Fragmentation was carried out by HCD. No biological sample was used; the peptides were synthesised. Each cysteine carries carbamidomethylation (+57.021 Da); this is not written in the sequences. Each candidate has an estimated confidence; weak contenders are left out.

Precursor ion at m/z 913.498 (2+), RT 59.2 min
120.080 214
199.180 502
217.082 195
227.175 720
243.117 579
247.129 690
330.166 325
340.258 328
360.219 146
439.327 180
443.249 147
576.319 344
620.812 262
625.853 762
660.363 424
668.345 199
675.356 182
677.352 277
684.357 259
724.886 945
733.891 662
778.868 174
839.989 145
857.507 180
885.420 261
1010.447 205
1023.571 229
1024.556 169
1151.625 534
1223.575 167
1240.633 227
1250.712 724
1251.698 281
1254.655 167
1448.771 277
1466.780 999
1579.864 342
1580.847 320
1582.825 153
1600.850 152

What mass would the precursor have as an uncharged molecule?
The expression (m/z − 1.00728) × 2 evaluates to 1824.981 Da.

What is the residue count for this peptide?
15 residues in total.

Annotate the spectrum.
120.080 (immonium F); 199.180 (a2); 217.082 (internal SE); 227.175 (b2); 247.129 (y2); 330.166 (internal SEI); 340.258 (b3); 360.219 (y3); 439.327 (b4); 443.249 (internal SEIL); 576.319 (b9++); 625.853 (b10++); 660.363 (b11-H2O++); 675.356 (y6); 724.886 (b12-H2O++); 733.891 (b12++); 1023.571 (b8); 1151.625 (b9); 1250.712 (b10); 1448.771 (b12-H2O); 1466.780 (b12); 1579.864 (b13)

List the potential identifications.
LILVNFHWQVSEILD [99%]

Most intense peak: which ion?
The identity of the m/z 1466.780 peak is b12: the first 12 residues (LILVNFHWQVSE), charge 1+.